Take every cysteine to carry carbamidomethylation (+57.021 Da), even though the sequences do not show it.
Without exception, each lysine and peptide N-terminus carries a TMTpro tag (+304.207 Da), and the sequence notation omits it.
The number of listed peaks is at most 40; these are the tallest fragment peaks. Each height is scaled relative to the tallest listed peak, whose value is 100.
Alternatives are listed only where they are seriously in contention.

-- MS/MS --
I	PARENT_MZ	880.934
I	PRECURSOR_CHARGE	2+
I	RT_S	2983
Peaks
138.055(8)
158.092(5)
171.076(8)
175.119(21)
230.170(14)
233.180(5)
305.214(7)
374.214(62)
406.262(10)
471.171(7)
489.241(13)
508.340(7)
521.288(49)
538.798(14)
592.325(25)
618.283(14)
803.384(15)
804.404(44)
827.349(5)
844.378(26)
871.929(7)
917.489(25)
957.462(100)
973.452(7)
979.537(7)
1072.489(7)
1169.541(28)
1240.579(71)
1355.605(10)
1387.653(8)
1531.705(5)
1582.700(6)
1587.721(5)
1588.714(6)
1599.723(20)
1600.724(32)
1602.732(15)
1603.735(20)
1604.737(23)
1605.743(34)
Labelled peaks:
y1-NH3 158.092
y1 175.119
intact tag 305.214
y3 374.214
b1 406.262
internal PEEN(deam) 471.171
y4 489.241
b2 521.288
b3 592.325
y5 618.283
b5 804.404
y7-NH3 827.349
y7 844.378
precursor-H2O^2 871.929
b6 917.489
y8 957.462
y9 1072.489
y10 1169.541
y11 1240.579
y12 1355.605
b10 1387.653
Assignment: TDAPDLPEEN(deam)QAR
How sure: 0.99
PTMs: deamidation on N10
Theoretical neutral mass: 1759.8549 Da
Explained intensity: 68%
Cleavages seen: 10 of 12
Neutral mass: 1759.853 Da
Residues the ladder does not order: P7-E8, Q11-A12

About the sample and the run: Biological source: Homo sapiens. Proteolytic enzyme: trypsin. Spectra were recorded on Orbitrap Exploris 480 using HCD fragmentation.